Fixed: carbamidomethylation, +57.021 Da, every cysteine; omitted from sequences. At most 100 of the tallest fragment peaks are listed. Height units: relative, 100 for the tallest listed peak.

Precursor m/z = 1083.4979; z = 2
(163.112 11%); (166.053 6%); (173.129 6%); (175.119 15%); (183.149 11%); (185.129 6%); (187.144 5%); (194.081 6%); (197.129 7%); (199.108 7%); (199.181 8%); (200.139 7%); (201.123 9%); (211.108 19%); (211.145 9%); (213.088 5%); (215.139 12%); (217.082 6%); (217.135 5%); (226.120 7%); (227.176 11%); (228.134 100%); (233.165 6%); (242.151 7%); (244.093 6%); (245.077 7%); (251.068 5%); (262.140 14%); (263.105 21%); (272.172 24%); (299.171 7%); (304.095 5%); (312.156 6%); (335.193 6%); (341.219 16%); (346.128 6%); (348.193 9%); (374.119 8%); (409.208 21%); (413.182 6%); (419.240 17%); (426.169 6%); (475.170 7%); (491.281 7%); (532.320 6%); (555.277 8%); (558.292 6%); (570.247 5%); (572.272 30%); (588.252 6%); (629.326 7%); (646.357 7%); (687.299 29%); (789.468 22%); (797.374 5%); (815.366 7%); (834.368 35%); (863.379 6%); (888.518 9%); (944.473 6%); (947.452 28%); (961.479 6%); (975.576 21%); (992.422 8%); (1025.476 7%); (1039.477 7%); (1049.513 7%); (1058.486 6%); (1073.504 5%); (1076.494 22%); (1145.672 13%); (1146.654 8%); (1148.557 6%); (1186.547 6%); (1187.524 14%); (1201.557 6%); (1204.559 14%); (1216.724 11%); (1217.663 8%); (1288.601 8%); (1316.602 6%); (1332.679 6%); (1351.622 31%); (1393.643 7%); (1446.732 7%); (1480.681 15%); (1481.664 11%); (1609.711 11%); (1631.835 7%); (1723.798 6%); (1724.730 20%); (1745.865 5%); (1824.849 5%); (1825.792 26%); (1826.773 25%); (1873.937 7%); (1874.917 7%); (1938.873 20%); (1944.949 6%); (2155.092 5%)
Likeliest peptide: VQLTDEEFQELFDYFDK
Certainty: near certain, 99%
Next best: -
Modifications: none; Molecular formula: C100H140N20O34; Precursor error: -1.3 ppm; Intensity explained: 51%; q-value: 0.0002
Fragment matches: {"187.14": "internal LT-CO", "197.13": "internal LT-H2O", "200.14": "a2", "211.11": "b2-NH3", "215.14": "internal LT", "217.08": "internal TD", "228.13": "b2", "242.15": "internal QL", "245.08": "internal DE", "262.14": "y2", "263.11": "internal FD", "341.22": "b3", "346.13": "internal TDE", "374.12": "internal DEE", "409.21": "y3", "426.17": "internal FDY", "475.17": "internal TDEE", "572.27": "y4", "687.30": "y5", "797.37": "b7-H2O", "834.37": "y6", "947.45": "y7", "1058.49": "y8-H2O", "1076.49": "y8", "1186.55": "y9-H2O", "1187.52": "y9-NH3", "1204.56": "y9", "1351.62": "y10", "1480.68": "y11", "1609.71": "y12", "1724.73": "y13", "1825.79": "y14", "1938.87": "y15"}

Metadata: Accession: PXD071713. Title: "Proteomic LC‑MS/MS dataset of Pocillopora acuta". The sample was prepared from Pocillopora acuta. Recorded for this sample: material: whole larvae (pool of 10); time: stage 4 settler. Enzymatic digestion was performed using trypsin. For these measurements the instrument was Q Exactive HF and fragmentation was done by HCD.